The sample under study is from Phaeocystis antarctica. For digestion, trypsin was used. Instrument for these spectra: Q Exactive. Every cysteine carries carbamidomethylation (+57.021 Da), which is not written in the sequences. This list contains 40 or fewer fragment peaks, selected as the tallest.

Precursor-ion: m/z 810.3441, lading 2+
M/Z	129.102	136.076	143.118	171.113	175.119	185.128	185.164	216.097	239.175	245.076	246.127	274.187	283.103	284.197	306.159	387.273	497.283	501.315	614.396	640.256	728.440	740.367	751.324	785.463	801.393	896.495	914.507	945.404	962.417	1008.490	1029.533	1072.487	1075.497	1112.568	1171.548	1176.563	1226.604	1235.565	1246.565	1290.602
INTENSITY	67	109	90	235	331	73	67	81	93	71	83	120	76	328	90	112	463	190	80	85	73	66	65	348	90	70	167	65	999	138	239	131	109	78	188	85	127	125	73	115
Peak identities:
| m/z | ion |
|---|---|
| 175.119 | y(1) |
| 245.076 | b(2) |
| 306.159 | y(2) |
| 640.256 | b(6)-H2O |
| 751.324 | y(6) |
| 962.417 | y(8) |
| 1075.497 | y(9) |
| 1246.565 | y(11) |
Peptide call: EDEGNLPNANMEMR
Posterior probability: 0.99
Theoretical neutral mass: 1618.6716 Da | Precursor error: +1.3 ppm | Explained intensity: 29% | Bonds covered: 7 of 13 | Protein's organism: Phaeocystis antarctica | Observed mass: 1618.674 Da | Stretches of unproven order: E1-D2, G4-N5, P7-N8, A9-E12
Likely also present: VALVYGQM(ox)NEPPGAR (2+), giving b(2) 171.113, b(3) 284.197, y(5) 497.283, y(7) 740.367, y(10) 1072.487